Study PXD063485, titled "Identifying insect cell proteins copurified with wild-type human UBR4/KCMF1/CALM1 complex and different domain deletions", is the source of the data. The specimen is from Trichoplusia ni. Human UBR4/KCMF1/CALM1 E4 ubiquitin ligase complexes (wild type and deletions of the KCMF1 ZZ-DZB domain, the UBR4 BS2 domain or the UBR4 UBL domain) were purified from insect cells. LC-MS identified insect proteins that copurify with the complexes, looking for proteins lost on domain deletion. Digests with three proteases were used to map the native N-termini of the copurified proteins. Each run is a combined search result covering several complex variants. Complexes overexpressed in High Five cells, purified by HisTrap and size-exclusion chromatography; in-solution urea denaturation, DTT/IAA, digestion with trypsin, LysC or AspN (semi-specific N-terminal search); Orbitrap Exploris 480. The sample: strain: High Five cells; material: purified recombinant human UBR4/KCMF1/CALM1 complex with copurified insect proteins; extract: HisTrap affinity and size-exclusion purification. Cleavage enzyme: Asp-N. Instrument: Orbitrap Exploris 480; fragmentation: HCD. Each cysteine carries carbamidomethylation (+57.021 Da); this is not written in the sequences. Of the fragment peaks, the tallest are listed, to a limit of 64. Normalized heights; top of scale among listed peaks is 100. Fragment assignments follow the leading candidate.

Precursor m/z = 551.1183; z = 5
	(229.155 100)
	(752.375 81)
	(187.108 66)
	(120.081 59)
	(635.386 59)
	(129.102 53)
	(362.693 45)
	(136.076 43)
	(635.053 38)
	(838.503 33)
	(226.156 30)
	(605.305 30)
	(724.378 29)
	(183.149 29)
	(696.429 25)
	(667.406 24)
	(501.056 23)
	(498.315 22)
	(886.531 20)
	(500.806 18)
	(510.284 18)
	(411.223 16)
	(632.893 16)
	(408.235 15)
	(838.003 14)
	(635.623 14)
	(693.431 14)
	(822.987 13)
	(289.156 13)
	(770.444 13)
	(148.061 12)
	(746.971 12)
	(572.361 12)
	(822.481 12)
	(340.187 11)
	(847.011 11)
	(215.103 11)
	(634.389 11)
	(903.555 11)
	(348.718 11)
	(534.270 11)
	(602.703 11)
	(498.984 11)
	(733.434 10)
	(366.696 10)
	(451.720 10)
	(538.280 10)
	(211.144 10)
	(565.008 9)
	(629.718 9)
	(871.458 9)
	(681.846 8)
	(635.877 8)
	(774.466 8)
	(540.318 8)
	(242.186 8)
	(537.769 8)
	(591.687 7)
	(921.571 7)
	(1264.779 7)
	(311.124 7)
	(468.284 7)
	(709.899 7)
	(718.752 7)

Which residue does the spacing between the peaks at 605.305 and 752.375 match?
The gap comes to 147.070. The residue that fits is phenylalanine (F), residue mass 147.068.

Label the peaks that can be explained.
120.081 (immonium F) | 136.076 (immonium Y) | 187.108 (a2+) | 211.144 (y2-H2O+) | 215.103 (b2+) | 226.156 (internal PK) | 229.155 (y2+) | 242.186 (internal IK) | 340.187 (internal PEI) | 348.718 (y6++) | 411.223 (internal PLAE) | 468.284 (internal KPEI) | 498.315 (y13+++) | 534.270 (b4+) | 538.280 (internal YRAF) | 565.008 (y15+++) | 572.361 (internal PKFAK) | 602.703 (y16+++) | 605.305 (b5+) | 634.389 (y11++) | 635.053 (y17+++) | 635.386 (y17+++ M+1) | 667.406 (y18+++) | 693.431 (internal PKPEIK) | 696.429 (y6+) | 724.378 (a6+) | 746.971 (y13++) | 752.375 (b6+) | 838.003 (y15-H2O++) | 838.503 (y15-NH3++) | 847.011 (y15++) | 903.555 (y16++) | 921.571 (y8+)

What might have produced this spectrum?
1. DVYRAFPPLAEPKFAKPKPEIKPL	99%

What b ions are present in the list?
b2, b4, b5 and b6.

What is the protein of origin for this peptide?
Small ribosomal subunit protein mS23 (LOC113491881, A0A7E5V9B4), residues 35 to 58.